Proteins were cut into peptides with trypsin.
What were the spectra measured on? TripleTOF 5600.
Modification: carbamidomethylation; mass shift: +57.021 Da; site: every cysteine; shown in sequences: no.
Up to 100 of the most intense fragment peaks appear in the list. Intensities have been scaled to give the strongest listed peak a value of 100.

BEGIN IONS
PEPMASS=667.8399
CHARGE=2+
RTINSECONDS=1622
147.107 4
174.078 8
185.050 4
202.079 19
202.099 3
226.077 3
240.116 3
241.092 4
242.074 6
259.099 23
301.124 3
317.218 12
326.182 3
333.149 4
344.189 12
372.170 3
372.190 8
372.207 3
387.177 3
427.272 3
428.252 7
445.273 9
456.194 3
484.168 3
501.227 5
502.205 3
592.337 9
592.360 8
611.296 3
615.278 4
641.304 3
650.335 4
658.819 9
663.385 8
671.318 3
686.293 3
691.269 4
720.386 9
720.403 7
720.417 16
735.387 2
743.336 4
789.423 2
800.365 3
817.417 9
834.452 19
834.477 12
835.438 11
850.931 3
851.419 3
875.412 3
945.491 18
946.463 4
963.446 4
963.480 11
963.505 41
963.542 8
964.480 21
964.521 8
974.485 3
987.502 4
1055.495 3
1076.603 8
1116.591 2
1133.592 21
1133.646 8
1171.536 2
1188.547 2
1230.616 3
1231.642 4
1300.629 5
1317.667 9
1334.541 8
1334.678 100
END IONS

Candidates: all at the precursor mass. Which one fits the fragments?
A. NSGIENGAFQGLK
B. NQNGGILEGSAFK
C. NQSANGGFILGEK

A, which is NSGIENGAFQGLK.

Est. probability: 0.99
Fragment annotation:
m/z 202.079: b2
m/z 241.092: b3-H2O
m/z 242.074: b3-NH3
m/z 259.099: b3
m/z 317.218: y3
m/z 372.190: b4
m/z 428.252: y4-NH3
m/z 445.273: y4
m/z 501.227: b5
m/z 592.337: y5
m/z 615.278: b6
m/z 663.385: y6
m/z 720.403: y7
m/z 743.336: b8
m/z 817.417: y8-NH3
m/z 834.452: y8
m/z 945.491: y9-H2O
m/z 946.463: y9-NH3
m/z 963.480: y9
m/z 1116.591: y11-NH3
m/z 1133.592: y11
m/z 1171.536: b12-NH3
m/z 1188.547: b12